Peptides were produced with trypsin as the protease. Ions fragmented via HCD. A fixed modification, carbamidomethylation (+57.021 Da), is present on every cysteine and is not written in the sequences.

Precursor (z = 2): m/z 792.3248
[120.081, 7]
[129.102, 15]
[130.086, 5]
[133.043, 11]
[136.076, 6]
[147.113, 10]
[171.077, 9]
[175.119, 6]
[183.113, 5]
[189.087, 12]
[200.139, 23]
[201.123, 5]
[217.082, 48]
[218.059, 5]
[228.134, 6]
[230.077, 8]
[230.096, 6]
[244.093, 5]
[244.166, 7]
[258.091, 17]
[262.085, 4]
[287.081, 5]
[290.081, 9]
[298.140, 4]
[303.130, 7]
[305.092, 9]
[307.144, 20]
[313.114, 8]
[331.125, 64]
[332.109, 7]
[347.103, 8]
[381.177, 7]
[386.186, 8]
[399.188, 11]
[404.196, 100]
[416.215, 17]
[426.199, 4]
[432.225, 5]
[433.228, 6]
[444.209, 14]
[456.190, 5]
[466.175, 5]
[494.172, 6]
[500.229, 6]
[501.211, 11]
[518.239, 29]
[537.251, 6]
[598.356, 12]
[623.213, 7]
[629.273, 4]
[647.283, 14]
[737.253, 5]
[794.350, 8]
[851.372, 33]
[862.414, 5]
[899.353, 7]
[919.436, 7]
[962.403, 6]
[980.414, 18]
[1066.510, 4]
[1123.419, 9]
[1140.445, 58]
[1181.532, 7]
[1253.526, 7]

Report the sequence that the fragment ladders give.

The precursor ion (m/z 792.3248, charge 2+) has a neutral mass of 1582.635 Da.

y ladder (C-terminus first), start = water + proton (19.018):
y1 147.113: +128.095 = K
y2 307.144: +160.031 = C(+57.02)
y3 404.196: +97.052 = P
y4 518.239: +114.043 = N
y5 647.283: +129.044 = E
y6 794.350: +147.067 = F
y7 851.372: +57.022 = G
y8 980.414: +129.042 = E
y9 1140.445: +160.031 = C(+57.02)
y10 1253.526: +113.081 = L/I
Remaining mass between the last y ion and MH+: 330.12 = an unread stretch

The b series goes from the N-terminus, and its starting value is a proton (1.007):
b2 217.082: +216.075 = perhaps D + T, or E + S (order unknown)
b3 331.125: +114.043 = N
b4 444.209: +113.084 = L/I

Putting the steps together: [216.075]NLCEGFENPCK. This is not a full sequence. Each L may be isoleucine.

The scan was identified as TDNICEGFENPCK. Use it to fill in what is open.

TD weighs 216.075, for the gap of 216.075.
The whole peptide comes to 1582.639 Da, against 1582.635 measured.

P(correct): 0.99
Assigned peaks:
m/z 120.081: immonium F
m/z 129.102: y1-H2O+
m/z 130.086: y1-NH3+
m/z 133.043: immonium C(cam)
m/z 147.113: y1+
m/z 189.087: a2+
m/z 200.139: int. NI-CO
m/z 217.082: b2+
m/z 228.134: int. NI
m/z 230.077: int. DN
m/z 230.096: int. PC-CO
m/z 244.093: int. EN
m/z 258.091: int. PC
m/z 262.085: int. CE-CO
m/z 290.081: int. CE
m/z 303.130: a3+
m/z 307.144: y2+
m/z 313.114: b3-H2O+
m/z 331.125: b3+
m/z 347.103: int. CEG
m/z 386.186: y3-H2O+
m/z 404.196: y3+
m/z 416.215: a4+
m/z 426.199: b4-H2O+
m/z 444.209: b4+
m/z 494.172: int. CEGF
m/z 500.229: y4-H2O+
m/z 501.211: y4-NH3+
m/z 518.239: y4+
m/z 629.273: y5-H2O+
m/z 647.283: y5+
m/z 794.350: y6+
m/z 851.372: y7+
m/z 962.403: y8-H2O+
m/z 980.414: y8+
m/z 1123.419: y9-NH3+
m/z 1140.445: y9+
m/z 1253.526: y10+